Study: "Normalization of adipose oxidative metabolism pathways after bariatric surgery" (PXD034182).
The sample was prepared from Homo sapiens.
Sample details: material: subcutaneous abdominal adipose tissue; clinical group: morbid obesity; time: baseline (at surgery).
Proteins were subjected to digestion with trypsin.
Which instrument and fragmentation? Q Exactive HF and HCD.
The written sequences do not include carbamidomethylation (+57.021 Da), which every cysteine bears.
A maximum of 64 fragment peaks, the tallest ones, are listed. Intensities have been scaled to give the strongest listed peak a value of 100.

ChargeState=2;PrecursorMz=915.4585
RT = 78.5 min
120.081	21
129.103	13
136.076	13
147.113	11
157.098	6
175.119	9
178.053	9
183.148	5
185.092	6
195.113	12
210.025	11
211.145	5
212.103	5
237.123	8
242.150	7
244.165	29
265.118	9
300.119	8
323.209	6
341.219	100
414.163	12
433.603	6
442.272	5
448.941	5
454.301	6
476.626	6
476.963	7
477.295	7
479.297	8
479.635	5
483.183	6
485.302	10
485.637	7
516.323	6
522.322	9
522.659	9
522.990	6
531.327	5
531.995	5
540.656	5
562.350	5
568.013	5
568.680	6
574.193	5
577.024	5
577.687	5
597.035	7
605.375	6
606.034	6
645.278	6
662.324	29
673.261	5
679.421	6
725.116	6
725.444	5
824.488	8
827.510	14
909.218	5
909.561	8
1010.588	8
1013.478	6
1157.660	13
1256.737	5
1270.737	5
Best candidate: PSDNCVFSVELQLPPK
Probability correct: 0.99
Alternative assignments: none in contention
Modified residues: only the fixed ones; Mass error: -0.3 ppm; Matched intensity: 48%; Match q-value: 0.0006; Protein's organism: Homo sapiens; Precursor neutral mass: 1828.902 Da; Residues the ladder does not order: P1-S2, S8-V9, E10-Q12
Peaks accounted for: [(341.219, "y3+"), (244.165, "y2+"), (120.081, "immonium F"), (1157.660, "y10+"), (129.103, "y1-H2O+"), (195.113, "PP internal"), (414.163, "b4+"), (147.113, "y1+"), (300.119, "b3+"), (1010.588, "y9+"), (824.488, "y7+"), (242.150, "LQ internal"), (454.301, "y4+"), (157.098, "a2+"), (323.209, "y3-H2O+"), (185.092, "b2+"), (574.193, "b5+"), (1256.737, "y11+"), (211.145, "LP internal"), (673.261, "b6+"), (183.148, "LP-CO internal")]